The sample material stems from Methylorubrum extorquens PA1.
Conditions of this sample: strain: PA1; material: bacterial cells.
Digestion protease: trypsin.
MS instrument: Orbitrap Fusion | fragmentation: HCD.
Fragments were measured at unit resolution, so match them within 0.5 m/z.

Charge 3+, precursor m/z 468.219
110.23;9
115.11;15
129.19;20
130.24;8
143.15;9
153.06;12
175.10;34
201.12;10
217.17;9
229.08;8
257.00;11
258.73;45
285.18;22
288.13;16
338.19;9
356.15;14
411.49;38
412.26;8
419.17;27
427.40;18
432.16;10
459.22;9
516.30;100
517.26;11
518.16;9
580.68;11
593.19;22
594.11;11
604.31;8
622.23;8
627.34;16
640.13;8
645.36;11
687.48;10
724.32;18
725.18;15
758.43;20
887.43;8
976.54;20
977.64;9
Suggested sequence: AAFHSEDEPMLR
Estimated confidence: 0.99
Modifications: none
Elemental formula: C60H91N17O20S
Backbone bonds with an ion: 7 of 11
Precursor neutral mass: 1401.635 Da
Residues whose order the peaks leave open: F3-H4, S5-D7
Peak annotations: 175.10 (y_1), 288.13 (y_2), 419.17 (y_3), 516.30 (y_4), 258.73 (y_4^2), 645.36 (y_5), 976.54 (y_8), 143.15 (b_2), 427.40 (b_4), 758.43 (b_7), 887.43 (b_8), 627.34 (y_5-H2O), 115.11 (a_2), 110.23 (H immonium), 517.26 (y_4 M+1), 977.64 (y_8 M+1)